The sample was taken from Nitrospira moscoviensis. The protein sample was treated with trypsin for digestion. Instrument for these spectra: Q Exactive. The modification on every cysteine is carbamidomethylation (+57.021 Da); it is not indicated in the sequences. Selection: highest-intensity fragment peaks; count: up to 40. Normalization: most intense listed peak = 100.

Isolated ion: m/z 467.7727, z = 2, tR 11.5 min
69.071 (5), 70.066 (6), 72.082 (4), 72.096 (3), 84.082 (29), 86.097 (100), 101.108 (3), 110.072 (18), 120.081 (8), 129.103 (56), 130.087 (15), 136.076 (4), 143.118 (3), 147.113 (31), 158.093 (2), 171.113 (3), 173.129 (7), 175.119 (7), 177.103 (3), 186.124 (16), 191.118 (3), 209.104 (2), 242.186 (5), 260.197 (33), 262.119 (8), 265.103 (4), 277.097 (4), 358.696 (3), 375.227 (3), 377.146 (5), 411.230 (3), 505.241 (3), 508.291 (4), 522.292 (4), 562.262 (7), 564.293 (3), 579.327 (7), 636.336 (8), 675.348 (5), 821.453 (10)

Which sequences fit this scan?
IGKNFDLK
ID confidence: 0.99

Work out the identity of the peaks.
147.113: y1+
260.197: y2+
375.227: y3+
522.292: y4+
636.336: y5+
821.453: y7+
411.230: y7++
171.113: b2+
675.348: b6+
129.103: y1-H2O+
130.087: y1-NH3+
242.186: y2-H2O+
143.118: a2+
186.124: GK internal
262.119: NF internal
377.146: NFD internal
505.241: KNFD internal
84.082: immonium K-NH3
86.097: immonium L/I
101.108: immonium K
120.081: immonium F

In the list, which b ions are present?
b2 and b6.

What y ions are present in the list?
y1, y2, y3, y4, y5 and y7.